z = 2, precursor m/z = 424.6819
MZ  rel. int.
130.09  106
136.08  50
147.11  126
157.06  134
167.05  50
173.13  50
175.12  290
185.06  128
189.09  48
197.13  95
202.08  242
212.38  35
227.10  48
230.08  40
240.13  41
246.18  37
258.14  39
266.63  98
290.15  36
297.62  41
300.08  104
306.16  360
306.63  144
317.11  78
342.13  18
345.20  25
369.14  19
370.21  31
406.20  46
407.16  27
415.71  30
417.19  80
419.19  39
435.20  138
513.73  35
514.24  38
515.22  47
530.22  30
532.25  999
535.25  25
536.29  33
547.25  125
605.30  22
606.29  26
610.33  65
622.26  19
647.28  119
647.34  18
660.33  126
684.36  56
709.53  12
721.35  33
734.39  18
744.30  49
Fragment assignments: 175.12 = y1+, 185.06 = b2-NH3+, 202.08 = b2+, 227.10 = int. PE, 230.08 = int. ND, 266.63 = y4++, 300.08 = b3-NH3+, 306.16 = y2+, 317.11 = b3+, 342.13 = int. DPE, 417.19 = y3-H2O+, 435.20 = y3+, 514.24 = y4-H2O+, 515.22 = y4-NH3+, 532.25 = y4+, 647.28 = y5+, 744.30 = y6-NH3+
Candidates:
  SNDPEMR | 99%
Molecular formula: C32H53N11O14S; Calculated monoisotopic mass: 847.3494 Da; Mass error: -0.2 ppm; Matched intensity: 60%; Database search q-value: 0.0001; From protein: Transcription factor E3 (Tfe3, Q64092); Residues: 375-381; Species: Mus musculus

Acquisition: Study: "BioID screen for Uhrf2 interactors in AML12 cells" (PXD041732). Sample source (organism): Mus musculus. The sample: strain: AML12; material: hepatocyte cell line cells; genotype: doxycycline-inducible Uhrf2-BioID; treatment: doxycycline + MG-132; dose: doxycycline 10 ug/ml, MG-132 5 uM; medium: DMEM, 10% FBS, 1% penicillin/streptomycin, 50 uM biotin; extract: streptavidin pull-down of biotinylated proteins. Digestion of the proteins employed trypsin. Instrument: Q Exactive HF.